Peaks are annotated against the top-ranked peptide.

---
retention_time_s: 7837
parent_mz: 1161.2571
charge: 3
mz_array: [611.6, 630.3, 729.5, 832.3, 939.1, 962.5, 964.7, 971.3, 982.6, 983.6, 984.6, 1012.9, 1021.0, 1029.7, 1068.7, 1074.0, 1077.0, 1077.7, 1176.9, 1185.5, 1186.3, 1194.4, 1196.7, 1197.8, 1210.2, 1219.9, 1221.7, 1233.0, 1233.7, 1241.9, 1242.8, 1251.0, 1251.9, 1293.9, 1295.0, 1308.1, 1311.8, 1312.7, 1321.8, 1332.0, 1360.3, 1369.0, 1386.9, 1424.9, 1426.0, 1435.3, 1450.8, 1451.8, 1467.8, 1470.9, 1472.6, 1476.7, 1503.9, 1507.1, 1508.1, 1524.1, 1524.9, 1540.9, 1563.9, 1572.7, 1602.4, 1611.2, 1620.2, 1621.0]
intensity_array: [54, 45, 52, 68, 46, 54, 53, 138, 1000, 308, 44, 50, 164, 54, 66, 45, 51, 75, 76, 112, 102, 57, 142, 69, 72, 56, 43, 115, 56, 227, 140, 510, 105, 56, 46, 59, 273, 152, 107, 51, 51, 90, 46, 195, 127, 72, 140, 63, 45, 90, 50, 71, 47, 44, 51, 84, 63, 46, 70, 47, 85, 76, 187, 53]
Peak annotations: 982.6 y9, 1196.7 y11 +TL, 1311.8 y12 +D, 1424.9 y13 +L, 1524.1 y14 +V, 1369.0 y26^2+, 1467.8 b13, 1029.7 b19^2+, 1251.0 b23^2+, 964.7 y9-H2O, 630.3 b5-NH3, 1221.7 b11-H2O, 1321.8 b12-NH3, 1450.8 b13-NH3, 1241.9 b23-H2O^2+, 1620.2 b30^2+ or y30-H2O^2+, 983.6 y9 isotope, 1197.8 y11 isotope, 1312.7 y12 isotope, 1426.0 y13 isotope, 1451.8 b13-NH3 isotope, 1524.9 y14 isotope
Proposed sequence: QPEEYVGELGHVEGSSLM[+15.9949]VLDTLPEQLGTLPK
P(correct): 90%
Lower-ranked matches: none
Modifications: oxidation on M18; Molecular formula: C153H245N37O53S; Share of listed intensity explained: 58%; Backbone bonds with an ion: 7 of 31; Protein match: Rhodanese-related sulfurtransferases (Bd3549, Q6MHJ2); Location: 40-71; Measured neutral mass: 3480.749 Da

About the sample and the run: Recorded for this sample: organism: Bdellovibrio bacteriovorus; material: cells; extract: sucrose gradient top fraction (soluble cytosolic proteins); method: LTQ Orbitrap Velos, CID, 120 min stepped gradient. Protease for the digest: trypsin. The peptide ions were fragmented by CID. MS2 resolution: low (0.5 m/z tolerance).